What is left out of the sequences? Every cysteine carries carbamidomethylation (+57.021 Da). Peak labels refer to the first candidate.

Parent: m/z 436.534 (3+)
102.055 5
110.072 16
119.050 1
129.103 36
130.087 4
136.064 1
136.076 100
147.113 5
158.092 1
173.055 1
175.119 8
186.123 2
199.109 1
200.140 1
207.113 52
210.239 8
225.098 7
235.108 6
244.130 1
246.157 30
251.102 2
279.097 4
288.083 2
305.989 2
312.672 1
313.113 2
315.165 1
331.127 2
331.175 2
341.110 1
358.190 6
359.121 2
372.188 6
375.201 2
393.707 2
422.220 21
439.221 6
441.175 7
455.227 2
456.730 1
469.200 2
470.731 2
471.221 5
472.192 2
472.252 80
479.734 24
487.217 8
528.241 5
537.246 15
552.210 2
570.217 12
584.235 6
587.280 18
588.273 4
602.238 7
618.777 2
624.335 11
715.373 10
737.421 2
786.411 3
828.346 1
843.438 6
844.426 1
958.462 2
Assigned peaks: 175.119 y1 +R, 246.157 y2 +A, 375.201 y3 +E, 472.252 y4 +P, 587.280 y5 +D, 715.373 y6 +K, 358.190 y6²⁺, 786.411 y7 +A, 393.707 y7²⁺, 843.438 y8 +G, 422.220 y8²⁺, 958.462 y9 +N(+0.98), 479.734 y9²⁺, 537.246 y10²⁺ +D, 618.777 y11²⁺ +Y, 235.108 b2 +AY, 158.092 y1-NH3, 455.227 y4-NH3, 470.731 y9-H2O²⁺, 471.221 y9-NH3²⁺, 528.241 y10-H2O²⁺, 207.113 a2, 173.055 internal N(+0.98)G, 200.140 internal AK, 244.130 internal KD, 251.102 internal YD-CO, 279.097 internal YD, 288.083 internal DN(+0.98)G, 315.165 internal AKD, 359.121 internal DN(+0.98)GA, 372.188 internal N(+0.98)GAK, 102.055 imm E, 136.076 imm Y
Plausible peptides: {"AYDN(+0.98)GAKDPEAR": "high"}
Modifications: deamidation on N4
Calculated mass: 1306.5790 Da
Explained intensity: 72%
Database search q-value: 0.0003
Stretches of unproven order: none

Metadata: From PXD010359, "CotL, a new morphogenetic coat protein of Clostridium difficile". The sample was taken from Clostridioides difficile 630. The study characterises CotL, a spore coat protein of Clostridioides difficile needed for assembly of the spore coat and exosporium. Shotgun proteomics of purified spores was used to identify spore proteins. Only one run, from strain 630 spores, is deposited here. Recorded for this sample: strain: 630; material: spores; extract: total spore proteins, urea 8 M. The protease used was trypsin. Setup: Q Exactive HF, HCD.